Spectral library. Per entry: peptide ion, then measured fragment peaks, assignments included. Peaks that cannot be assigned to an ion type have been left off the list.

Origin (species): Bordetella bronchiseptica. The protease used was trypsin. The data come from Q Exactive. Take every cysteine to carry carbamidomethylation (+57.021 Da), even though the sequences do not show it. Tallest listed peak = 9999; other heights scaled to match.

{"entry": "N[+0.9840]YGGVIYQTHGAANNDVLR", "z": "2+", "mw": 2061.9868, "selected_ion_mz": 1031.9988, "peaks": [[101.07, 2711, "immonium Q"], [110.07, 6149, "immonium H"], [112.09, 2269, "immonium R-NH3"], [136.08, 6154, "immonium Y"], [158.09, 2679, "y1-NH3"], [175.12, 9999, "y1"], [251.10, 3673, "a2"], [279.10, 2243, "b2"], [387.27, 3673, "y3"], [393.14, 2929, "b4"], [464.21, 6648, "a5"], [492.21, 7526, "b5"], [801.42, 2462, "y7"], [872.45, 2650, "y8"], [929.48, 8729, "y9"], [1066.53, 7385, "y10"], [1167.58, 5659, "y11"], [1278.62, 2375, "y12-NH3"], [1295.66, 5383, "y12"], [1458.72, 8966, "y13"], [1571.78, 3079, "y14"]]}
Match confidence: probable